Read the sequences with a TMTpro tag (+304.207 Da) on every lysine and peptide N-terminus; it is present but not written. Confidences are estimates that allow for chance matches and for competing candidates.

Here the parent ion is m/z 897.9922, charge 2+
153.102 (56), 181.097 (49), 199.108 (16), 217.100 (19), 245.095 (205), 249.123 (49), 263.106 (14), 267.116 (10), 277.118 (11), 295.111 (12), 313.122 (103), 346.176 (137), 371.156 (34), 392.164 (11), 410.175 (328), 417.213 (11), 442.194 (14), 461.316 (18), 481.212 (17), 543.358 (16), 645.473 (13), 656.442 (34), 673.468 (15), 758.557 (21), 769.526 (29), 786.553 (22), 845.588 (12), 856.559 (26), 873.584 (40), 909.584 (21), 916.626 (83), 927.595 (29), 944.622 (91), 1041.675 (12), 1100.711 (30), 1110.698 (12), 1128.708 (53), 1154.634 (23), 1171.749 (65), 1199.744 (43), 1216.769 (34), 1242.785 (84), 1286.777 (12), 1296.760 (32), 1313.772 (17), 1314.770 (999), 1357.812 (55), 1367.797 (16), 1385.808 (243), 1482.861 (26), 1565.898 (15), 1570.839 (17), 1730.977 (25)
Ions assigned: 313.122 is y2; 410.175 is y3; 481.212 is y4; 461.316 is b1; 673.468 is b3; 786.553 is b4; 873.584 is b5; 944.622 is b6; 1041.675 is b7; 1128.708 is b8; 1199.744 is b9; 1314.770 is b10; 1385.808 is b11; 1482.861 is b12; 249.123 is y2-CH4SO; 295.111 is y2-H2O; 346.176 is y3-CH4SO; 392.164 is y3-H2O; 417.213 is y4-CH4SO; 543.358 is b2-NH3; 656.442 is b3-NH3; 769.526 is b4-NH3; 856.559 is b5-NH3; 927.595 is b6-NH3; 1110.698 is b8-H2O; 1296.760 is b10-H2O; 1367.797 is b11-H2O; 1565.898 is b13-CH4SO; 645.473 is a3; 758.557 is a4; 845.588 is a5; 916.626 is a6; 1100.711 is a8; 1171.749 is a9; 1286.777 is a10; 1357.812 is a11; 217.100 is int. PM(+15.99)-CO; 245.095 is int. PM(+15.99); 371.156 is int. PSAD; 442.194 is int. PSADA
Peptide matches: {"RVIISAPSADAPM(+15.99)F": 0.99}
Modified residues: oxidation on M13
Formula: C74[13C]7H132N18[15N]2O23S
Calculated monoisotopic mass: 1793.9670 Da
Observed mass: 1793.970 Da
Peptide ends: one end was not made by the enzyme

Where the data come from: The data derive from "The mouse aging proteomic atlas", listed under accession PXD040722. Biological source: Mus musculus. Conditions of this sample: strain: C57BL/6J; genotype: wild type; mixed in run: ages 6, 15, 24 and 30 months. Enzymatic digestion was performed using trypsin. Instrument used: Orbitrap Fusion Lumos.